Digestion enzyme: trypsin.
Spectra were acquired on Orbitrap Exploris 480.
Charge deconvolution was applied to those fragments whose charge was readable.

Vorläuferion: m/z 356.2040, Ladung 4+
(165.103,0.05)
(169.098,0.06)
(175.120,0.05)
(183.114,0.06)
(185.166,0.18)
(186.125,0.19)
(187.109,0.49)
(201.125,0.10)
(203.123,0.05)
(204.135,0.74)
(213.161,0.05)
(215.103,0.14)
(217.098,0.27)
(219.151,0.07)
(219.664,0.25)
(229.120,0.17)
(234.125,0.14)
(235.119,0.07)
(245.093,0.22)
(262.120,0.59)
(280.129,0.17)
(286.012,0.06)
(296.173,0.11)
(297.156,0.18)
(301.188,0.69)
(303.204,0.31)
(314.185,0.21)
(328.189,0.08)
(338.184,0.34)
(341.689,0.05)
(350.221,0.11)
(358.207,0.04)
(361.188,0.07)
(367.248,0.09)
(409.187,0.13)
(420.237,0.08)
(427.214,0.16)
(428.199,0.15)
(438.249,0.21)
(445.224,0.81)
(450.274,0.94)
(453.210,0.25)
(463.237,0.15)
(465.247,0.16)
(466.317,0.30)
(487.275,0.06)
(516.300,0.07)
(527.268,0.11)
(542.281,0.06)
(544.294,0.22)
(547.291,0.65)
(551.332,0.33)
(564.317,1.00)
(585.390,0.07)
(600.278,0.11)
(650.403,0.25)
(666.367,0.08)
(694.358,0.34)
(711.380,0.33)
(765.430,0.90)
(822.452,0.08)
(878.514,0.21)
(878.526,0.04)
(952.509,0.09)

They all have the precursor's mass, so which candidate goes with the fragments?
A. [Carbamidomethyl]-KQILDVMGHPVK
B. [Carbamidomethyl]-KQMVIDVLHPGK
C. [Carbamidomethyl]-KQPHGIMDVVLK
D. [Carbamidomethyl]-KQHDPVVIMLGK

The peptide is [Carbamidomethyl]-KQMVIDVLHPGK (B).

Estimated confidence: 85%
Alternative assignments: K[Carbamidomethyl]QMVIDVLHPGK (confidence 5%)
Identified fragments (top candidate): 185.17 is int VI-CO | 186.13 is b1 | 187.11 is y2-NH3 | 201.13 is int ID-CO | 204.14 is y2 | 213.16 is int VI | 215.10 is int DV | 229.12 is int ID | 235.12 is int HP | 296.17 is b2-H2O | 297.16 is b2-NH3 | 301.19 is y3 | 314.19 is b2 | 328.19 is int VID | 350.22 is int VLH | 420.24 is y4-H2O | 427.21 is b3-H2O | 428.20 is b3-NH3 | 438.25 is y4 | 445.22 is b3 | 465.25 is int DVLH | 516.30 is a4 | 527.27 is b4-NH3 | 544.29 is b4 | 551.33 is y5 | 650.40 is y6 | 765.43 is y7 | 878.51 is y8